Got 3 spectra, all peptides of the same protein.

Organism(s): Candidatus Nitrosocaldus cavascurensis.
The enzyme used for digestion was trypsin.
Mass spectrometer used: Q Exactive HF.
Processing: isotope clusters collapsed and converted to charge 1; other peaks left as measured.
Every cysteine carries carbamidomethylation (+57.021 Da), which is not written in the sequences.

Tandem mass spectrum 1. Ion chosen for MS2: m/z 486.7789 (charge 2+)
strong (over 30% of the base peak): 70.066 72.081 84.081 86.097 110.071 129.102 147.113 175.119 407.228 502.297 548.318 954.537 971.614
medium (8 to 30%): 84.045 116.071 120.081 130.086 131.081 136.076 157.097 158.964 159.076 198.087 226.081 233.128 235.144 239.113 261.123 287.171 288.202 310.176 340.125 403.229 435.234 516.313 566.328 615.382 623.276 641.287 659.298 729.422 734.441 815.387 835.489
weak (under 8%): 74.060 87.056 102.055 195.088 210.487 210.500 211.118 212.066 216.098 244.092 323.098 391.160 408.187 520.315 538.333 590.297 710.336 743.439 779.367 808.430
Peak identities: y1 +K (147.113), y2 +Y (310.176), y3 +P (407.228), y4 +L (520.315), y6 +IT (734.441), y7 +T (835.489), b2 +HT (239.113), b5 +ITL (566.328), y1-H2O (129.102), y1-NH3 (130.086), y4-H2O (502.297), b4-H2O (435.234), b5-H2O (548.318), b7-H2O (808.430), a2 (211.118), a5 (538.333), int PY-CO (233.128), int PY (261.123), Imm-P (70.066), Imm-T (74.060), Imm-K-NH3 (84.081), Imm-L/I (86.097), Imm-H (110.071), Imm-Y (136.076)
Match: HTITLPYK
Match confidence: 99%

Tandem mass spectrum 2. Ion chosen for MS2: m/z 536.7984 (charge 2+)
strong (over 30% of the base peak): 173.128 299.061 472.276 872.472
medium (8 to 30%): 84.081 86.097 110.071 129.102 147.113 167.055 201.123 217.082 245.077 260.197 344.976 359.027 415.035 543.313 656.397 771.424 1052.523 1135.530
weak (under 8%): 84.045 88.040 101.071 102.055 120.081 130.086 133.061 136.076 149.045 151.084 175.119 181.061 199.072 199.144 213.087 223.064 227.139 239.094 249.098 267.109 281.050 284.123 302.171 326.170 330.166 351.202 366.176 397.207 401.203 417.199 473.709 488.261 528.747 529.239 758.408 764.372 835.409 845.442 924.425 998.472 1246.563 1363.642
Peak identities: y1 +K (147.113), y2 +I (260.197), y4 +PD (472.276), y5 +A (543.313), y6 +I (656.397), y7 +D (771.424), y8 +T (872.472), b2 +TV (201.123), b3 +T (302.171), b4 +D (417.199), y1-H2O (129.102), y1-NH3 (130.086), a2 (173.128), int TD-H2O (199.072), int PD (213.087), int TD (217.082), int APD (284.123), int PDI (326.170), int TDI (330.166), int DIAP (397.207), int TDIA (401.203), Imm-K-NH3 (84.081), Imm-L/I (86.097), Imm-D (88.040)
Match: TVTDIAPDIK
Match confidence: 99%

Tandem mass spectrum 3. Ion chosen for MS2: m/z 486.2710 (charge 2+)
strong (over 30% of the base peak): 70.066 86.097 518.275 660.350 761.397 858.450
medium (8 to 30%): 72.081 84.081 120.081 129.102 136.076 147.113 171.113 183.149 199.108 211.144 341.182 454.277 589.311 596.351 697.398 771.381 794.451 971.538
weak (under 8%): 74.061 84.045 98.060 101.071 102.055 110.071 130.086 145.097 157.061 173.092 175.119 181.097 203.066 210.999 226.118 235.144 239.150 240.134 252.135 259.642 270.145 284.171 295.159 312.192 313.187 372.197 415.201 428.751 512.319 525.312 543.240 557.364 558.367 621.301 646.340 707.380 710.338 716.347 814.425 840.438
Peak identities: y1 +R (175.119), y4 +PM(ox)V (518.275), y4^2+ (259.642), y5 +A (589.311), y5^2+ (295.159), y6 +A (660.350), y7 +T (761.397), y8 +P (858.450), b2 +IP (211.144), b3 +T (312.192), y4-CH4SO (454.277), y5-CH4SO (525.312), y6-CH4SO (596.351), y7-CH4SO (697.398), y7-H2O^2+ (372.197), y8-CH4SO (794.451), y8-H2O (840.438), a2 (183.149), precursor (971.538), int TA-CO (145.097), int PT-CO (171.113), int TA (173.092), int PT-H2O (181.097), int PT (199.108), int AAP (240.134), int PTA-H2O (252.135), int PTA (270.145), int PTAA (341.182), int APM(ox)V (415.201), Imm-P (70.066), Imm-V (72.081), Imm-T (74.061), Imm-L/I (86.097)
Match: IPTAAPM(ox)VR
Match confidence: 99%

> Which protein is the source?
Transcription termination factor FttA (fttA, A0A2K5ANQ1).

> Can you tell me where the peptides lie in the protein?
HTITLPYK (344-351), TVTDIAPDIK (352-361), IPTAAPMVR (662-670).

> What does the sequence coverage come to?
4% of the protein: 27 of 676 residues.